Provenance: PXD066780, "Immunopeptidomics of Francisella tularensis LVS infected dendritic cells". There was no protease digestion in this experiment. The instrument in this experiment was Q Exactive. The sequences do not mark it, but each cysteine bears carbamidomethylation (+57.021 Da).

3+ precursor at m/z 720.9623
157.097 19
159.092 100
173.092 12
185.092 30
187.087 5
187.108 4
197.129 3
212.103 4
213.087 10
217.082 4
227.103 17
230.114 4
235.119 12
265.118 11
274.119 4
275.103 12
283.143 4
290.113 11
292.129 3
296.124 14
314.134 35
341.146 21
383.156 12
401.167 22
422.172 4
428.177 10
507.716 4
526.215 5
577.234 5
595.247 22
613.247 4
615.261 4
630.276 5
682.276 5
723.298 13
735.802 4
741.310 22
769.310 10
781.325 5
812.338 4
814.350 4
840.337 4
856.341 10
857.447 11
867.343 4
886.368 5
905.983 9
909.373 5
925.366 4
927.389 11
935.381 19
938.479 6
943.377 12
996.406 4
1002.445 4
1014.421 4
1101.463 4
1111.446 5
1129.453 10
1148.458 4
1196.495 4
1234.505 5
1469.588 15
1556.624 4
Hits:
- SPESPDQWSSSSPHSASDWS [0.99]
Modified residues: none
Molecular formula: C91H125N25O37
Mass error: -0.8 ppm
Protein's organism: Mus musculus
Observed mass: 2159.865 Da
Peak identities: 157.10 = a2, 159.09 = Imm-W, 185.09 = b2, 213.09 = PD internal, 217.08 = ES internal, 227.10 = PE internal, 235.12 = PH internal, 274.12 = y2-H2O, 292.13 = y2, 296.12 = b3-H2O, 314.13 = b3, 341.15 = PDQ internal, 383.16 = b4-H2O, 401.17 = b4, 428.18 = SPDQ internal, 526.22 = PESPD internal, 595.25 = PHSASD internal, 613.25 = b6, 723.30 = b7-H2O, 741.31 = b7, 886.37 = y8, 909.37 = b8-H2O, 927.39 = b8, 935.38 = b18^2+, 996.41 = b9-H2O, 1014.42 = b9, 1101.46 = b10, 1129.45 = y11-H2O, 1234.51 = y12